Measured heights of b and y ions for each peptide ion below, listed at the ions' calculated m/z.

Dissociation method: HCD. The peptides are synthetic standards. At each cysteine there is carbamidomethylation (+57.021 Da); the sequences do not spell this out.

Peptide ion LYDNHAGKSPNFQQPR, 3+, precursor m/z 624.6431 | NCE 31
175.119	9	y1
272.172	40	y2
277.155	14	b2
338.182	9	y5++
392.182	11	b3
395.204	9	y6++
400.230	31	y3
443.730	100	y7++
487.246	11	y8++
493.738	26	b9++
528.289	71	y4
579.804	14	y10++
599.286	6	b11++
615.323	89	y11++
643.283	11	b5
675.357	83	y5
683.852	66	y12++
714.321	23	b6
740.874	34	y13++
789.400	60	y6
798.387	97	y14++
879.919	54	y15++
886.453	94	y7
899.437	29	b8
973.485	60	y8
986.469	11	b9
1158.601	14	y10
1229.639	9	y11

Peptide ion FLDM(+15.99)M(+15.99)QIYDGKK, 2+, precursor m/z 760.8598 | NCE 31
147.113	51	y1
261.160	37	b2
332.229	78	y3
376.187	42	b3
447.256	60	y4
523.222	9	b4
573.270	43	y9++
610.320	100	y5
630.784	67	y10++
687.326	36	y11++
723.404	42	y6
798.316	18	b6
851.462	39	y7
911.400	10	b7
998.498	30	y8
1145.533	13	y9
1260.560	45	y10

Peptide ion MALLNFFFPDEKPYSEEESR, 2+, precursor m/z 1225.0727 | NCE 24
996.427	67	y8
1124.522	33	y9
1253.564	33	y10
1465.644	100	y12
1612.713	33	y13

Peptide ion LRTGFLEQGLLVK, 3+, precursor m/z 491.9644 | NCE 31
147.113	16	y1
246.181	17	y2
270.192	4	b2
288.169	2	b5++
329.218	3	y6++
344.711	4	b6++
359.265	16	y3
409.232	3	b7++
428.262	7	b4
472.349	5	y4
501.772	2	b9++
529.371	42	y5
558.314	2	b10++
575.330	100	b5
657.429	37	y6
688.414	50	b6
786.472	24	y7
817.457	18	b7
899.556	2	y8
1002.537	3	b9
1115.621	1	b10

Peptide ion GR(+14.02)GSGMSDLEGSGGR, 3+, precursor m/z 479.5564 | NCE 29
175.119	4	y1
188.601	2	y4++
232.140	3	y2
280.634	4	b6++
289.162	11	y3
324.150	3	b7++
338.175	1	y7++
376.194	12	y4
381.664	9	b8++
429.220	5	b5
433.215	100	y5
438.206	4	b9++
560.261	18	b6
562.258	72	y6
675.342	11	y7
762.320	95	b8
790.369	5	y8
875.404	15	b9
877.401	2	y9

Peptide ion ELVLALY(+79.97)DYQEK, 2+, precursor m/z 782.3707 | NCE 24
147.113	8	y1
243.134	39	b2
342.202	62	b3
455.286	8	b4
526.324	22	b5
555.231	8	y8++
611.773	22	y9++
661.307	10	y10++
925.334	61	y6
1038.418	87	y7
1109.455	100	y8
1222.539	66	y9

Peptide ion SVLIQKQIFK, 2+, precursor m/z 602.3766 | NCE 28
147.113	18	y1
187.108	52	b2
294.181	24	y2
300.192	58	b3
396.242	4	y6++
399.248	2	b7++
407.265	7	y3
413.276	10	b4
452.784	22	y7++
509.326	100	y8++
535.324	13	y4
541.334	3	b5
558.861	9	y9++
663.419	25	y5
669.429	2	b6
791.477	58	y6
797.488	12	b7
904.561	52	y7
910.572	14	b8
1017.646	44	y8
1057.641	6	b9